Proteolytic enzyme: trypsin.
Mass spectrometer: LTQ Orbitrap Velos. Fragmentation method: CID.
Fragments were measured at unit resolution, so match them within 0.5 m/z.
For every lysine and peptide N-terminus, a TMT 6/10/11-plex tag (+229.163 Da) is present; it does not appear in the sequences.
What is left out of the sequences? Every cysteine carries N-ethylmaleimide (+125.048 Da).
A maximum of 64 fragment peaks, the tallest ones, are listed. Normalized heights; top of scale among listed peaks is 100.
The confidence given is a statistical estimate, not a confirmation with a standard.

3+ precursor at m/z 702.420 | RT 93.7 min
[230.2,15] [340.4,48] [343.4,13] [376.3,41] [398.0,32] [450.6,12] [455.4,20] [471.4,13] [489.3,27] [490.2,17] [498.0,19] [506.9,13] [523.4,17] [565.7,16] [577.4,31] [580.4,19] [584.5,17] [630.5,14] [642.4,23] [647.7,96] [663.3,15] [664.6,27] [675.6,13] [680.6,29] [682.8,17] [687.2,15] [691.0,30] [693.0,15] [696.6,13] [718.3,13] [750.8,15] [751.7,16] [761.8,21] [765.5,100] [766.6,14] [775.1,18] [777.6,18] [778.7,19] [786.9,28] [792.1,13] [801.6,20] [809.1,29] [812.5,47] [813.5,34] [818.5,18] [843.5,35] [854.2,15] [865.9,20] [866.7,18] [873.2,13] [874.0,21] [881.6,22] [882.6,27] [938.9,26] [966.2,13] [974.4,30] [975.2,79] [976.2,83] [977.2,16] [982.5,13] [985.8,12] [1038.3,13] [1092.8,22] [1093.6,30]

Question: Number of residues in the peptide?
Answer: 14 residues.

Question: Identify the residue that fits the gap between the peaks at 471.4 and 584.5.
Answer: gap=113.1; residue=leucine or isoleucine (L/I); residue mass=113.1

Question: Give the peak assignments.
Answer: 647.7 y(9)++; 340.4 y(3)++; 812.5 b(5); 376.3 y(1); 398.0 y(4)++; 865.9 b(13)++; 523.4 y(2); 584.5 b(3); 471.4 b(2); 343.4 b(1); 982.5 b(7); 792.1 b(12)++

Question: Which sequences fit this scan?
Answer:
- LQILDAVSLEDRFK	99%

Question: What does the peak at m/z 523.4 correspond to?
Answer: It is y(2) at m/z 523.4: the last 2 residues (FK), charge 1+.

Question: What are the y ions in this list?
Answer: y1, y2, y3, y4 and y9.

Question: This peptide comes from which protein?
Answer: Lon protease homolog 2, peroxisomal (Lonp2, Q9DBN5), residues 199 to 212.